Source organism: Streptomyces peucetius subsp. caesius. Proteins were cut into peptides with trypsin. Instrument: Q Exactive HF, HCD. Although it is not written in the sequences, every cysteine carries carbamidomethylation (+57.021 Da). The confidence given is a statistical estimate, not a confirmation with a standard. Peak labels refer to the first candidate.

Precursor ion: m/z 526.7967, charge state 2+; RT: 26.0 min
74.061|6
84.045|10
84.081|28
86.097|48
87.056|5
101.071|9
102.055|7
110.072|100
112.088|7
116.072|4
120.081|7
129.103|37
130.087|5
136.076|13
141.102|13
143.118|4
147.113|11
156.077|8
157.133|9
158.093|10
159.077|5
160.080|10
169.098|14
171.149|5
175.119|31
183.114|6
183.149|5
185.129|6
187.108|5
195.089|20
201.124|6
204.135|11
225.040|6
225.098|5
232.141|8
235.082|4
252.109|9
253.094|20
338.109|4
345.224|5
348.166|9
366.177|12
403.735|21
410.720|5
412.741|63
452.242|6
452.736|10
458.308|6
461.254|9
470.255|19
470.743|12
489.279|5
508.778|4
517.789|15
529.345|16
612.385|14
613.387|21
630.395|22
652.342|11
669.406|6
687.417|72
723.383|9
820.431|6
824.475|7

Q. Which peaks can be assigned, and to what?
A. 74.061 -> immonium T | 86.097 -> immonium L/I | 110.072 -> immonium H | 112.088 -> immonium R-NH3 | 157.133 -> AL-CO internal | 158.093 -> y1-NH3+ | 159.077 -> GT internal | 175.119 -> y1+ | 185.129 -> AL internal | 195.089 -> HG internal | 201.124 -> a2+ | 225.098 -> DH-CO internal | 232.141 -> y2+ | 253.094 -> DH internal | 345.224 -> y3+ | 348.166 -> b3-H2O+ | 366.177 -> b3+ | 403.735 -> y8-H2O++ | 412.741 -> y8++ | 458.308 -> y4+ | 461.254 -> y9-H2O++ | 470.255 -> y9++ | 517.789 -> parent-H2O++ | 529.345 -> y5+ | 612.385 -> y6-H2O+ | 630.395 -> y6+ | 669.406 -> y7-H2O+ | 687.417 -> y7+ | 824.475 -> y8+

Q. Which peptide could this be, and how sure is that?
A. IDHGTALIGR (near certain)